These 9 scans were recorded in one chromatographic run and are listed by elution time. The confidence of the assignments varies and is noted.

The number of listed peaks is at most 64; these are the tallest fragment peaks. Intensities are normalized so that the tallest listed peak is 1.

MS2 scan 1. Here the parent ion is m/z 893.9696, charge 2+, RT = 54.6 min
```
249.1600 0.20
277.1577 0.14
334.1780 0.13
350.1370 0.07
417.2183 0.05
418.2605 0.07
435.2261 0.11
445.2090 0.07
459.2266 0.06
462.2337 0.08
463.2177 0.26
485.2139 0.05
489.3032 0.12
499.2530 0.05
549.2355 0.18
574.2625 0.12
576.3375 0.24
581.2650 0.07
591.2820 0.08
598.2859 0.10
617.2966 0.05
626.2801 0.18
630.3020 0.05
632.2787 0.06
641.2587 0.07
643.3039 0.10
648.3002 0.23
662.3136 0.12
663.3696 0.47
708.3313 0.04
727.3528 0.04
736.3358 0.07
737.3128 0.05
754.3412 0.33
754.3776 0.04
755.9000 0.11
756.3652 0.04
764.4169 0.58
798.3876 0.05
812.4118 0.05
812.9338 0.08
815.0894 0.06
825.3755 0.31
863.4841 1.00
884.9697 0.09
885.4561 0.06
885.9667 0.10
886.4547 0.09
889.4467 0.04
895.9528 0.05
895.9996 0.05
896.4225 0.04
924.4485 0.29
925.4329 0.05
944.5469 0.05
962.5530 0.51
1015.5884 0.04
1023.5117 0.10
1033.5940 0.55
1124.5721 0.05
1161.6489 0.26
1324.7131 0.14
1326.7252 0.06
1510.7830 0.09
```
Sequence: YVGEYQAIVTSSAGTIK - about even; or YVGEYQAVITSSAGTIK - less likely
What each peak is (best match): {"internal-GEY": 350.1370, "y5": 489.3032, "y6": 576.3375, "y7": 663.3696, "y8": 764.4169, "y9": 863.4841, "prec-H2O²⁺": 884.9697, "prec-NH3²⁺": 885.4561, "b8": 924.4485, "b9": 1023.5117, "b10": 1124.5721}

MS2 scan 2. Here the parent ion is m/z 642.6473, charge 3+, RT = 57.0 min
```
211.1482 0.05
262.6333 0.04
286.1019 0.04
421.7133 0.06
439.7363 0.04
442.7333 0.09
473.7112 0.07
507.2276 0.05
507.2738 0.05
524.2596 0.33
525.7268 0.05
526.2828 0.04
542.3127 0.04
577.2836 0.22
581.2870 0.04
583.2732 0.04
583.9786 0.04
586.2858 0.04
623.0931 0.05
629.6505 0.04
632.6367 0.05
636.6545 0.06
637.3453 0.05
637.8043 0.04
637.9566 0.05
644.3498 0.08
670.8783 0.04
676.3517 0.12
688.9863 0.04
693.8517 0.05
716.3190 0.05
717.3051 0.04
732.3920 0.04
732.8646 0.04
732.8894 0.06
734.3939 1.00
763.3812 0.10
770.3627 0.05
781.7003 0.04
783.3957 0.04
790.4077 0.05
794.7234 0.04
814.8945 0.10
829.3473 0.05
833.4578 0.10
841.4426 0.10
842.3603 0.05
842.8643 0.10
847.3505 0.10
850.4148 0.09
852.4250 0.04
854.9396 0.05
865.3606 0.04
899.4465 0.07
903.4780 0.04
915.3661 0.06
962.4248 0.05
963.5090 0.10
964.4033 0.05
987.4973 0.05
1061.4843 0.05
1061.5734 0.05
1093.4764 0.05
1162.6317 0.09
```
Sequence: MSEDSTLTVEVPIPHDR - highly likely
What each peak is: {"y4²⁺": 262.6333, "y4-NH3": 507.2276, "y4": 524.2596, "prec-H2O³⁺": 636.6545, "y5": 637.3453, "y13²⁺": 732.3920, "y13²⁺ iso1": 732.8894, "y6": 734.3939, "y7": 833.4578, "b8-H2O": 847.3505, "b8": 865.3606, "y9": 1061.5734, "b10": 1093.4764, "y10": 1162.6317}

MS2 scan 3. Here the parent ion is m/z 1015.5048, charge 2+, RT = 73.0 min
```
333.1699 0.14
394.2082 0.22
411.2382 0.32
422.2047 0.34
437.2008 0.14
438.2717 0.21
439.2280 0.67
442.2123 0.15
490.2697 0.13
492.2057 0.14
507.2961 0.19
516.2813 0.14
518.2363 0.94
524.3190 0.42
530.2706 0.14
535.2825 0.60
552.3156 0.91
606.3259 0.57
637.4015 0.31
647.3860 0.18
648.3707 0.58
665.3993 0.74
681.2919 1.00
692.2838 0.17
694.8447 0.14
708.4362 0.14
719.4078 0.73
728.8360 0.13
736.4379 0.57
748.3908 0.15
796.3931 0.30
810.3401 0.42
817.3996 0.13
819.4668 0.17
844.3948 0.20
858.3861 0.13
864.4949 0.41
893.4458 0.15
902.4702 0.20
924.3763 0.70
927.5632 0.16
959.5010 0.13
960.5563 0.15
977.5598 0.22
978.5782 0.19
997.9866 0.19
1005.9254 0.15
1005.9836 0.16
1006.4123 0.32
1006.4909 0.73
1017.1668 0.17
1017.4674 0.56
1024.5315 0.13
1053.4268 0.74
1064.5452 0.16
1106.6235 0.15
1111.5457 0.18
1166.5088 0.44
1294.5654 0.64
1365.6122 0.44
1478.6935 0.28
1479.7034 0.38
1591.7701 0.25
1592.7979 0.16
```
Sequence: NGGPIILAQIENEYGGNDR - almost certain
What each peak is: {"a5": 411.2382, "b5-NH3": 422.2047, "b5": 439.2280, "y5": 518.2363, "a6": 524.3190, "b6-NH3": 535.2825, "b6": 552.3156, "a7": 637.4015, "b7-H2O": 647.3860, "b7-NH3": 648.3707, "b7": 665.3993, "y6": 681.2919, "b8-NH3": 719.4078, "b8": 736.4379, "y14²⁺": 796.3931, "y7": 810.3401, "b9": 864.4949, "y8": 924.3763, "b10-NH3": 960.5563, "prec-H2O²⁺": 1006.4909, "y9": 1053.4268, "b11": 1106.6235, "y10": 1166.5088, "y11": 1294.5654, "y12": 1365.6122, "y13": 1478.6935, "y13 iso1": 1479.7034, "y14": 1591.7701}

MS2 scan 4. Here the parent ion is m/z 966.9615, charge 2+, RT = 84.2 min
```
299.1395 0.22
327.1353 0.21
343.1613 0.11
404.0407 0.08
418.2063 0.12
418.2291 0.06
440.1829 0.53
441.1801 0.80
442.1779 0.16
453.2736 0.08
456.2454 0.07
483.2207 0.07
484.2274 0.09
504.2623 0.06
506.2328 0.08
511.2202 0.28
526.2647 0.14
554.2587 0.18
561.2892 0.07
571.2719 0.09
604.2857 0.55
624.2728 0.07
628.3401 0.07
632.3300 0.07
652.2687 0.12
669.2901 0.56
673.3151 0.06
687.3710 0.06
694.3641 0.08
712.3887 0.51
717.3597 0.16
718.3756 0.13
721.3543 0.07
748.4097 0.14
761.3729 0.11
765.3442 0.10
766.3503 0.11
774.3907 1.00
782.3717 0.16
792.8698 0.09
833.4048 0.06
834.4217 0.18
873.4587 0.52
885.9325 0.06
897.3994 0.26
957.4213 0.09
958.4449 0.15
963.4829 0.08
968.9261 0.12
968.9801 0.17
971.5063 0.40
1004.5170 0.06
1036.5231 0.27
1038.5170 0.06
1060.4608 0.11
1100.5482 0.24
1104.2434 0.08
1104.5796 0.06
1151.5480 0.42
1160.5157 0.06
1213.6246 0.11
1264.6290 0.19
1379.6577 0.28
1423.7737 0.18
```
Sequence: YYNLDIDYVGIWNER - almost certain
What each peak is: {"a2": 299.1395, "b2": 327.1353, "internal-NLD": 343.1613, "y3": 418.2063, "b3": 441.1801, "internal-NLDI": 456.2454, "a4": 526.2647, "b4": 554.2587, "y4": 604.2857, "b5-NH3": 652.2687, "b5": 669.2901, "y5": 717.3597, "b6-NH3": 765.3442, "y6": 774.3907, "b6": 782.3717, "y7": 873.4587, "b7": 897.3994, "prec-NH3²⁺": 958.4449, "y8": 1036.5231, "b8": 1060.4608, "y9": 1151.5480, "y10": 1264.6290, "y11": 1379.6577}

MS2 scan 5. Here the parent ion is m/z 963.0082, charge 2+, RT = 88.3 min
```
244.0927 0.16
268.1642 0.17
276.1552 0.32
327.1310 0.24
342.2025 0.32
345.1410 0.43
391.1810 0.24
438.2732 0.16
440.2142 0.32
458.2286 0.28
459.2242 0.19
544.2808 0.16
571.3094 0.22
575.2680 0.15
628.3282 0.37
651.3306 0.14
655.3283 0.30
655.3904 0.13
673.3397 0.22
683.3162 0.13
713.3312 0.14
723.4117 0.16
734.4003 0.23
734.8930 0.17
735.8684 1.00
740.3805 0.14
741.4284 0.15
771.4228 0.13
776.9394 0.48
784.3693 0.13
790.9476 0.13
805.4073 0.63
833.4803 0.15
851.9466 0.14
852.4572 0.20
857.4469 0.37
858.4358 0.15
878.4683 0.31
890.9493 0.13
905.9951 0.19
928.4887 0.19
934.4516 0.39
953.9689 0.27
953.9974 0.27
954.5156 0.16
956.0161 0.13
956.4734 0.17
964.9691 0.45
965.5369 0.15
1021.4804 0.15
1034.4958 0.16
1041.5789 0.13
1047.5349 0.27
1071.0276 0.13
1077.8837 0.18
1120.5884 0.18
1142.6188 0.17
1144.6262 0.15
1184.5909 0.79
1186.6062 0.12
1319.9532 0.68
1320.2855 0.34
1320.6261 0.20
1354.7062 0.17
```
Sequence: DGATILGIHIEGPFIDEK - almost certain
What each peak is: {"b3": 244.0927, "y2": 276.1552, "b4-H2O": 327.1310, "b4": 345.1410, "y3": 391.1810, "b5-H2O": 440.2142, "b5": 458.2286, "b6": 571.3094, "b7": 628.3282, "y5": 651.3306, "b8-H2O": 723.4117, "y13²⁺": 734.4003, "y14²⁺": 790.9476, "y7": 805.4073, "b9": 878.4683, "y8": 934.4516, "prec-H2O²⁺": 953.9974, "y9": 1047.5349, "b11": 1120.5884, "y10": 1184.5909, "y12": 1354.7062}

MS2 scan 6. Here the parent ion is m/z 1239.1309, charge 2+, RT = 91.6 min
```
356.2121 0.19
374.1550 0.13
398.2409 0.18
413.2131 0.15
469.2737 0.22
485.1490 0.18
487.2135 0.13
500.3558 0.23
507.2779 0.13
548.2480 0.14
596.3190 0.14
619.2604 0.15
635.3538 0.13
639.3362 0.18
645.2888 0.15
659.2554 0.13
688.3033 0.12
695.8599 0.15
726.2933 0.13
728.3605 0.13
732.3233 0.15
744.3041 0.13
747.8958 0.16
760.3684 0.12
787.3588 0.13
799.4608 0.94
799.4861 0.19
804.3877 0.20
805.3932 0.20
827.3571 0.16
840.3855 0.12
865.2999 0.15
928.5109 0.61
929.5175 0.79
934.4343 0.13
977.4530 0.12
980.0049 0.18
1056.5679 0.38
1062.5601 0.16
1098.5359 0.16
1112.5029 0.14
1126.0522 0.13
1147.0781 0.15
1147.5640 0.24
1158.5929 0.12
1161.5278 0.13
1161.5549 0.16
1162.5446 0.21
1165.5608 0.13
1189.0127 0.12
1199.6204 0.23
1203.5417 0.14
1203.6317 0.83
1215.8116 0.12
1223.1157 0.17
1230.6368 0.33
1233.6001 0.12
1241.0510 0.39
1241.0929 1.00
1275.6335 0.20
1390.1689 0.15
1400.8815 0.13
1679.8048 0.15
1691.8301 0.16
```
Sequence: ALVNENYDELIFQEPSDLLVR - highly likely
What each peak is: {"b4": 398.2409, "y4": 500.3558, "b7-NH3": 787.3588, "y7": 799.4608, "b7": 804.3877, "b7 iso1": 805.3932, "y8": 928.5109, "y9": 1056.5679, "y19²⁺": 1147.0781, "b10": 1161.5549, "y10": 1203.6317, "prec-NH3²⁺": 1230.6368}

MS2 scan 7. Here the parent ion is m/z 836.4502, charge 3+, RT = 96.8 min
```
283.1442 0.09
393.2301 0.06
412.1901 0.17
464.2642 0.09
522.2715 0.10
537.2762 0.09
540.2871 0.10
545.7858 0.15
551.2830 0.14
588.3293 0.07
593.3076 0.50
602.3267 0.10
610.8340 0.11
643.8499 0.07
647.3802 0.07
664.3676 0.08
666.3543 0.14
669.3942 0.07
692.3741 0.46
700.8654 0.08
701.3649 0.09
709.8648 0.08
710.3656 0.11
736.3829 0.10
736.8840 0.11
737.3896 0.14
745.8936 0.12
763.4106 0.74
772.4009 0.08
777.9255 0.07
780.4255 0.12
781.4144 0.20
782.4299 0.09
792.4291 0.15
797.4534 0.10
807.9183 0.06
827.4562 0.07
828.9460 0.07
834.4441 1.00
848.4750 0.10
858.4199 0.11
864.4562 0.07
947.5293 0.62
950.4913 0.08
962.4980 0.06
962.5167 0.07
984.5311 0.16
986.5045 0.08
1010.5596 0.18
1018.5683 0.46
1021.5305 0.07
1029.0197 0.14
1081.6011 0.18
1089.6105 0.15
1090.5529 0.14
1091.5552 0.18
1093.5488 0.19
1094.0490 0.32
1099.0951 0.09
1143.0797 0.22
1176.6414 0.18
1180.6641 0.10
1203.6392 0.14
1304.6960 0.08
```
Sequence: YFTKPPLDQIQSAAIAAVEAAFR - almost certain
What each peak is: {"a2": 283.1442, "y3": 393.2301, "b3": 412.1901, "y4": 464.2642, "b4-H2O": 522.2715, "b9-NH3²⁺": 537.2762, "b4": 540.2871, "b9²⁺": 545.7858, "internal-PPLDQ": 551.2830, "y5": 593.3076, "b10²⁺": 602.3267, "y13-H2O²⁺": 643.8499, "internal-PPLDQI": 664.3676, "b11²⁺": 666.3543, "y6": 692.3741, "b12-H2O²⁺": 700.8654, "b12-NH3²⁺": 701.3649, "b12²⁺": 709.8648, "b12²⁺ iso1": 710.3656, "b13-H2O²⁺": 736.3829, "b13-NH3²⁺": 736.8840, "b13-NH3²⁺ iso1": 737.3896, "y7": 763.4106, "b14-NH3²⁺": 772.4009, "b15-NH3²⁺": 828.9460, "y8": 834.4441, "b16-NH3²⁺": 864.4562, "y9": 947.5293, "b8": 962.4980, "y19²⁺": 984.5311, "y10": 1018.5683, "y11": 1089.6105, "b9": 1090.5529, "b9 iso1": 1091.5552, "y21²⁺": 1099.0951, "y12": 1176.6414, "b10": 1203.6392, "y13": 1304.6960}

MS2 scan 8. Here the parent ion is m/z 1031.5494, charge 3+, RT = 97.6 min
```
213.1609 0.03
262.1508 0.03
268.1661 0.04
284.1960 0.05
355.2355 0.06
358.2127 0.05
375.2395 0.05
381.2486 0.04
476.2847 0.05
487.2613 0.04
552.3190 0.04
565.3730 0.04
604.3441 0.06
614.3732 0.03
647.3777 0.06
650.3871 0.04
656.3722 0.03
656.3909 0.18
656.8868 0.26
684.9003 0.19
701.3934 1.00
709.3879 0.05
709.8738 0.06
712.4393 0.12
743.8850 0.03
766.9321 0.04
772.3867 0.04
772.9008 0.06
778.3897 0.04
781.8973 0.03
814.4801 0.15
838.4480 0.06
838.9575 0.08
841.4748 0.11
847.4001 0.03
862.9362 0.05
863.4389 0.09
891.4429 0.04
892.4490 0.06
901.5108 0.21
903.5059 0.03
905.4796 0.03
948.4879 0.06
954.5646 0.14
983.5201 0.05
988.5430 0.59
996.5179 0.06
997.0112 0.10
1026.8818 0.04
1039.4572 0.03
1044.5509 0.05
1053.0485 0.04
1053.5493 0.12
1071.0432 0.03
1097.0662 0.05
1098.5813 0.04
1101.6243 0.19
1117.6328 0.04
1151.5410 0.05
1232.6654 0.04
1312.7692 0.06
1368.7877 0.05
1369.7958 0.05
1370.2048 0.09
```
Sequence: LVAAPLFELYDNASGYGPIISSLPQTLSR - almost certain
What each peak is: {"b2": 213.1609, "y2": 262.1508, "internal-GPI": 268.1661, "b3": 284.1960, "b4": 355.2355, "y3-NH3": 358.2127, "y3": 375.2395, "internal-GPII": 381.2486, "y4": 476.2847, "b6": 565.3730, "y5": 604.3441, "y12-H2O²⁺": 647.3777, "y12²⁺": 656.3909, "y12²⁺ iso1": 656.8868, "y13²⁺": 684.9003, "y6": 701.3934, "b7": 712.4393, "y7": 814.4801, "y16²⁺": 838.4480, "b8": 841.4748, "y8": 901.5108, "b9": 954.5646, "y9": 988.5430, "y10": 1101.6243, "b10": 1117.6328, "b11": 1232.6654, "y13": 1368.7877, "y13 iso1": 1369.7958}

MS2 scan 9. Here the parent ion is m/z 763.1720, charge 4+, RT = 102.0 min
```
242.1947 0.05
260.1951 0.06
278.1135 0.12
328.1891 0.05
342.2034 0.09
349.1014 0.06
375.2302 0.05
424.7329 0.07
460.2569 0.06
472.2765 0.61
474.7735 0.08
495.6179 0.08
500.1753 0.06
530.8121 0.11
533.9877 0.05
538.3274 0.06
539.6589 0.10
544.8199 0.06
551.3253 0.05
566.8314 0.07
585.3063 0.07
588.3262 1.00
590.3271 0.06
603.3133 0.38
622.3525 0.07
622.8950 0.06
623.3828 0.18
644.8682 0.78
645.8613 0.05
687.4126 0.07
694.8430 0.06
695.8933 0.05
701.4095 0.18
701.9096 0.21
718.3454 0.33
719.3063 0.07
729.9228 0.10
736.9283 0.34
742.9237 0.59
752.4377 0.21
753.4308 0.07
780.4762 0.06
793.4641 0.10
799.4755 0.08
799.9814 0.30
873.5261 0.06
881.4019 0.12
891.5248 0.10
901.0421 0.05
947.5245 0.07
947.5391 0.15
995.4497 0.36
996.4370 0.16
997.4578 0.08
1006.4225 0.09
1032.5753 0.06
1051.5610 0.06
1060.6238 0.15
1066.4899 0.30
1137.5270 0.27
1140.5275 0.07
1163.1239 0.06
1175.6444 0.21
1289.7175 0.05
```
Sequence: LALPGAAISHTLVIDLLTIAANYDMPDLK - highly likely
What each peak is: {"y2": 260.1951, "internal-VID": 328.1891, "internal-IDL": 342.2034, "y3": 375.2302, "y4": 472.2765, "y5-H2O": 585.3063, "y5": 603.3133, "y6": 718.3454, "b15²⁺": 736.9283, "b16²⁺": 793.4641, "y7": 881.4019, "b18-H2O²⁺": 891.5248, "y8": 995.4497, "b11": 1032.5753, "y19-NH3²⁺": 1051.5610, "y9": 1066.4899, "y10": 1137.5270, "y21-H2O²⁺": 1163.1239, "b25²⁺": 1289.7175}

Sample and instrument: Organism of origin: Adineta vaga. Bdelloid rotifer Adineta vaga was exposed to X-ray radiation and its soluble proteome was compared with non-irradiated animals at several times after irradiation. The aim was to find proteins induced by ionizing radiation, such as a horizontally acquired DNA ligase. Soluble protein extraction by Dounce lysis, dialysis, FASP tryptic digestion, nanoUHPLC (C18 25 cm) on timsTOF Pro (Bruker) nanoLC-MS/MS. Sample conditions: material: whole animal soluble protein extract. Enzyme used for proteolysis: trypsin. Tandem mass spectra were obtained on timsTOF Pro.